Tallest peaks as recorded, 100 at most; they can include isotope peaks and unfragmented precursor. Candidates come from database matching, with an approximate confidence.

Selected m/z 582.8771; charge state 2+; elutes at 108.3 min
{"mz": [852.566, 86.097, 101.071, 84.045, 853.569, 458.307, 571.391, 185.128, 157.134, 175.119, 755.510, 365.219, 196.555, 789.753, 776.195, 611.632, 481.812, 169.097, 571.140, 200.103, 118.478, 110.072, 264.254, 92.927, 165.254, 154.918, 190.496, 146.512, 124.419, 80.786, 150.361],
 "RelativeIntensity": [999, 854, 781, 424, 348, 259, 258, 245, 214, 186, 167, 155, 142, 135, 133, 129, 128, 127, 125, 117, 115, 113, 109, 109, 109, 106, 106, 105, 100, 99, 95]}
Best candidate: IAQPALIGLIR
Est. probability: 99%
Other contenders: none
Theoretical neutral mass: 1163.7390 Da; Precursor error: +0.5 ppm; Explained intensity: 70%; Cleavages seen: 6 of 10; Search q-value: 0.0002; Neutral mass: 1163.740 Da
Ions assigned: 852.566 (y8), 86.097 (imm. L/I), 101.071 (imm. Q), 84.045 (imm. Q-NH3), 853.569 (y8 isotope), 458.307 (y4), 571.391 (y5), 185.128 (b2), 157.134 (a2), 175.119 (y1), 755.510 (y7), 169.097 (internal-PA), 200.103 (internal-AQ)

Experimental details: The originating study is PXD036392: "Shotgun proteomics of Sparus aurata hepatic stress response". This one is from Sparus aurata. The digestion used trypsin. The experiment used Q Exactive as its mass spectrometer.